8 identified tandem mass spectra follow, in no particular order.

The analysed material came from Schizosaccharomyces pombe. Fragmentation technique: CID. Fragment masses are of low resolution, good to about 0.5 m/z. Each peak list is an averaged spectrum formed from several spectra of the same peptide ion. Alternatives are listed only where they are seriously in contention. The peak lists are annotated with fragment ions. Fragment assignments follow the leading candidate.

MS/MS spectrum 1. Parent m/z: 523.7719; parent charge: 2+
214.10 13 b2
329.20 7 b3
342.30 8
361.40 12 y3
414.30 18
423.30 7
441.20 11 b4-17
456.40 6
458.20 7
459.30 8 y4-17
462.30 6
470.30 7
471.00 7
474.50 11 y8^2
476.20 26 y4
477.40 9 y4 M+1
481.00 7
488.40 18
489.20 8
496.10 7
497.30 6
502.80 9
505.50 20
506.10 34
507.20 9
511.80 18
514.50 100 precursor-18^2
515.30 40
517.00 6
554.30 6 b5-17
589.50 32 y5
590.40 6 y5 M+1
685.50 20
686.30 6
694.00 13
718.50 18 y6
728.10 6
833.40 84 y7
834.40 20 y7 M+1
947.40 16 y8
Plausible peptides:
* VNDELDTLK (prob. 0.99)

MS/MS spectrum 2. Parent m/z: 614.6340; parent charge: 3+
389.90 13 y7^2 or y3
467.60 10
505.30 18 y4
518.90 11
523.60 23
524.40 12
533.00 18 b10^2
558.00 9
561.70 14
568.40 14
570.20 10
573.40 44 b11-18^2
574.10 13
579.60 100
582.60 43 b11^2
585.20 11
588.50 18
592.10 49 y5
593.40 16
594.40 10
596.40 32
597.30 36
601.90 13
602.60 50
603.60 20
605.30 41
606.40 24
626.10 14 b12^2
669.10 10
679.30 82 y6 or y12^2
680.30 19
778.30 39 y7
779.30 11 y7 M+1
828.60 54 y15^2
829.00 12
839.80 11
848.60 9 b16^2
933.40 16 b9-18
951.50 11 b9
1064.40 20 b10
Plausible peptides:
* SVSPNHESLIVSSDDQK (prob. 0.99)

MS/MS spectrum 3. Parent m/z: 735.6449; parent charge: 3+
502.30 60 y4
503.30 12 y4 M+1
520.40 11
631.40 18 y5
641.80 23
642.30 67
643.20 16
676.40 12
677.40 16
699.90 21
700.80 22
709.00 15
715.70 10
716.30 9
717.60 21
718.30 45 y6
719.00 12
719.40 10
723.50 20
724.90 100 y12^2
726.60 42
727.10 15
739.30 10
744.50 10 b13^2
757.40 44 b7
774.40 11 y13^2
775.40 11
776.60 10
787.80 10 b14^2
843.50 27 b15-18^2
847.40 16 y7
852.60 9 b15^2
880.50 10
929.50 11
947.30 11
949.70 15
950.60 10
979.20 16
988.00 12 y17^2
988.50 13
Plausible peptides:
* TEESPNVDEDELESEPEEK (prob. 0.90)

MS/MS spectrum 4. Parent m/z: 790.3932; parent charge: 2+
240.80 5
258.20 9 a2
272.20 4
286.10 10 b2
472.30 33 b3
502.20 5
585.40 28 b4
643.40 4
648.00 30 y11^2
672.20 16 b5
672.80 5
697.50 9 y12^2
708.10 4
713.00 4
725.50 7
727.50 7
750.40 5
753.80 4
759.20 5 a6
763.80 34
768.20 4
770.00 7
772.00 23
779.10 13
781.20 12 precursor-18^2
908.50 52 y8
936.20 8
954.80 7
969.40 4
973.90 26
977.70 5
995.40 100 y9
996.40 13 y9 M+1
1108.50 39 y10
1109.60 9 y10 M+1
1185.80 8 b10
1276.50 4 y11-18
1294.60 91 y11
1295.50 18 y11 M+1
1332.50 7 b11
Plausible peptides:
* WVWISDPETAFTK (prob. 0.99)

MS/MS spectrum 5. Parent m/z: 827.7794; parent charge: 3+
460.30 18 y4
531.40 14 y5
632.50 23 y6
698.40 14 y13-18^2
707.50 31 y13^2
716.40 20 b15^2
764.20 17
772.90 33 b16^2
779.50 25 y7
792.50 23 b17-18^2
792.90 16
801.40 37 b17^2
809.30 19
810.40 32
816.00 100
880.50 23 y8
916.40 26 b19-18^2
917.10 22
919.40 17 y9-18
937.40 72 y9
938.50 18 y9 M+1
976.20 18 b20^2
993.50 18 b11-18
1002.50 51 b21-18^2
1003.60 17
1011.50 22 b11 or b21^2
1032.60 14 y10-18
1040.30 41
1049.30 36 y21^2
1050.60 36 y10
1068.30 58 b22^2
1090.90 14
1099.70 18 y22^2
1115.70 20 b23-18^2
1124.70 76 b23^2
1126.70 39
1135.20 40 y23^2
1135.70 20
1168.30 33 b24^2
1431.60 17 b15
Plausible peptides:
* VIATPVNASGTGDTFIGTFTALLSK (prob. 0.99)

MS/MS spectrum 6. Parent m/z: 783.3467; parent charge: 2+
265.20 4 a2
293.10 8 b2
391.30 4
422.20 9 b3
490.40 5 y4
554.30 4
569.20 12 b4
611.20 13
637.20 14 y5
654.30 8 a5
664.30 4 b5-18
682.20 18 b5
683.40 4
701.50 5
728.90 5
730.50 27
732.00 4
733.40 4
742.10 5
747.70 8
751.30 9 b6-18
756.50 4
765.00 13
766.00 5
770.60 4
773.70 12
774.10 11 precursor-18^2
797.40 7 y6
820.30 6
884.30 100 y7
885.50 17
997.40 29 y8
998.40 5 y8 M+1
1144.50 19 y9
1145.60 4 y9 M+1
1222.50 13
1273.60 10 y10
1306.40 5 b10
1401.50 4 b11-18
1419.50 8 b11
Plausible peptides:
* YEEFISC(+57.02)M(+15.99)ETIK (prob. 0.99)

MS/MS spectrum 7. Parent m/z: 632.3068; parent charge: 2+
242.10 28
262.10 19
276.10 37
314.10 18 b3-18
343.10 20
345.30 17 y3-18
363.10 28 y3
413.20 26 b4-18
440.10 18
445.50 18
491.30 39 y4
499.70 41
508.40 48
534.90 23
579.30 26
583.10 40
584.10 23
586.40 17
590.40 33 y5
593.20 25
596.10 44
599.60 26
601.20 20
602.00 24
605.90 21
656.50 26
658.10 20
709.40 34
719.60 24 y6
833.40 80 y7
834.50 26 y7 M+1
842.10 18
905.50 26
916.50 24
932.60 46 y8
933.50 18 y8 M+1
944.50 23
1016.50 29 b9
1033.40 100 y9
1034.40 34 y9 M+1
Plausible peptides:
* TETVNEVQDTK (prob. 0.99)

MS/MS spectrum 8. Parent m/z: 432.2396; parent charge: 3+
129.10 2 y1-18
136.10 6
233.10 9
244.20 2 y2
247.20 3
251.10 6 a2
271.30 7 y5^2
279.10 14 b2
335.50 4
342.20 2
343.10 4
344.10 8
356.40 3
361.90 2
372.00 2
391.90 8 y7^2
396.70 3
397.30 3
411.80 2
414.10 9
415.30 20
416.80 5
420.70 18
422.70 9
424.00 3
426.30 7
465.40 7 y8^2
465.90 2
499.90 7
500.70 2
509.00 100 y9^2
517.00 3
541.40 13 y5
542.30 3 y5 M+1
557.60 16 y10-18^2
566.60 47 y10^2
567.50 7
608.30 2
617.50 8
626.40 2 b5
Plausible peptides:
* YDSFIKPSLPK (prob. 0.99)